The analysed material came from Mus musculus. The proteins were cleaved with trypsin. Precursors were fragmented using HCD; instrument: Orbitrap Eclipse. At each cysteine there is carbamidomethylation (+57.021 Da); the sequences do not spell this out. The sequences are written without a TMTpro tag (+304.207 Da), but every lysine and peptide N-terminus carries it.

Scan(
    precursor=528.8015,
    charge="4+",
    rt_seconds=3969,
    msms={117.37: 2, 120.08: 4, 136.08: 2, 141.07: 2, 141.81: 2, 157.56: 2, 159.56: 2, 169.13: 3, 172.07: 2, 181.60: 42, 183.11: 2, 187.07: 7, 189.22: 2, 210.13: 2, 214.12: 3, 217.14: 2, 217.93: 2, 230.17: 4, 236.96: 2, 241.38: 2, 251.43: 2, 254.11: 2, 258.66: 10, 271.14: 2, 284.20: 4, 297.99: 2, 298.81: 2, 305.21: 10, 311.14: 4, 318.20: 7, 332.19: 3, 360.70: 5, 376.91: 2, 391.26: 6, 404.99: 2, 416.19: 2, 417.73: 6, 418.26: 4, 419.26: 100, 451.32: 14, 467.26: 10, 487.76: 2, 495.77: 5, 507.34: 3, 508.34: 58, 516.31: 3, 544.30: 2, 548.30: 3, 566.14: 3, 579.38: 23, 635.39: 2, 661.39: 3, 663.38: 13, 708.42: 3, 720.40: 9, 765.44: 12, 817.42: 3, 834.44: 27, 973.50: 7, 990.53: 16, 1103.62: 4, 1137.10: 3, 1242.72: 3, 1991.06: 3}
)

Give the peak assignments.
- 451.32: y(1)
- 508.34: y(2)
- 579.38: y(3)
- 708.42: y(4)
- 765.44: y(5)
- 419.26: b(1)
- 516.31: b(2)
- 663.38: b(3)
- 720.40: b(4)
- 834.44: b(5)
- 990.53: b(7)
- 1103.62: b(8)
- 817.42: b(5)-17
- 973.50: b(7)-17
- 391.26: a(1)
- 635.39: a(3)
- 172.07: int(GN)
- 187.07: int(GE)
- 214.12: int(NV)
- 271.14: int(GNV)
- 284.20: int(GLL)
- 416.19: int(PFGN)
- 120.08: immonium F
- 305.21: tag ion

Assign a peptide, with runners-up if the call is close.
NPFGNVGLLMGEAGK
Estimated confidence: very strong

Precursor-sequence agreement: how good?
Compared with the calculated m/z (528.7996), the error amounts to +3.5 ppm.